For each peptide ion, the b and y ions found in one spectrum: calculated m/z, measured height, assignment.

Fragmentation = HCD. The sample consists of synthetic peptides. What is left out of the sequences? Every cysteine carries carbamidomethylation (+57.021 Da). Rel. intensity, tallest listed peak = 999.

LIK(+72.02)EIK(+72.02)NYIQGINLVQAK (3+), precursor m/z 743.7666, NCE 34
147.113	999	y1
218.150	330	y2
227.175	431	b2
346.208	441	y3
421.758	296	y8²⁺
427.292	545	b3
445.277	538	y4
556.334	816	b4
669.418	291	b5
672.404	815	y6
842.509	843	y8
869.534	339	b6
970.568	855	y9
983.577	331	b7
1083.652	520	y10
1146.641	697	b8

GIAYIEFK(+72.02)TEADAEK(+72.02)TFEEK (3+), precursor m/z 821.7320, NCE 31
147.113	816	y1
171.113	999	b2
203.103	101	y3²⁺
242.150	332	b3
276.155	231	y2
327.161	103	y5²⁺
405.213	570	b4
427.219	213	y6²⁺
518.297	69	b5
548.290	145	b9²⁺
552.266	534	y4
612.811	71	b10²⁺
620.291	177	y10²⁺
653.314	675	y5
705.843	206	b12²⁺
794.408	26	b7
853.430	615	y6
973.449	73	y15²⁺
982.473	307	y7
994.524	360	b8
1053.510	195	y8
1094.520	169	b18²⁺
1095.572	370	b9
1168.537	280	y9
1239.574	122	y10
1368.617	133	y11
1469.664	181	y12
1610.758	63	b14

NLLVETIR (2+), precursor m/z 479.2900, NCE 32
175.119	327	y1
228.134	414	b2
288.203	170	y2
309.184	10	y5²⁺
341.218	376	b3
389.251	98	y3
440.287	8	b4
518.293	300	y4
569.329	2	b5
617.362	539	y5
670.377	8	b6
730.446	999	y6
783.461	10	b7
843.530	30	y7

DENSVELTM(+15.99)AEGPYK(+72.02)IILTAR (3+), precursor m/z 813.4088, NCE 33
175.119	192	y1
245.077	397	b2
246.156	219	y2
347.204	482	y3
359.120	162	b3
446.152	182	b4
460.288	692	y4
545.220	52	b5
573.372	959	y5
573.848	235	y9²⁺
602.358	72	y10²⁺
674.263	72	b6
686.456	999	y6
702.398	22	y12²⁺
787.347	53	b7
886.572	430	y7
888.395	25	b8
1049.635	219	y8
1106.467	37	b10
1132.554	80	b20²⁺
1146.688	522	y9
1203.710	981	y10
1235.510	26	b11
1292.531	23	b12
1332.752	325	y11
1403.789	298	y12
1550.825	24	y13
1552.647	35	b14

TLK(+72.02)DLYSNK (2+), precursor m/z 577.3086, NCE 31
147.113	304	y1
215.139	286	b2
261.156	147	y2
322.187	19	b5²⁺
348.188	324	y3
415.255	100	b3
447.234	21	b7²⁺
470.243	137	y7²⁺
511.251	187	y4
526.785	65	y8²⁺
530.282	7	b4
624.335	290	y5
739.362	554	y6
939.478	999	y7

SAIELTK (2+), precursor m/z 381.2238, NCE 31
147.113	203	y1
159.076	505	b2
248.160	300	y2
272.160	60	b3
302.189	97	y5²⁺
337.708	3	y6²⁺
361.245	274	y3
401.203	10	b4
490.287	482	y4
514.287	2	b5
603.371	999	y5
615.335	6	b6
674.408	173	y6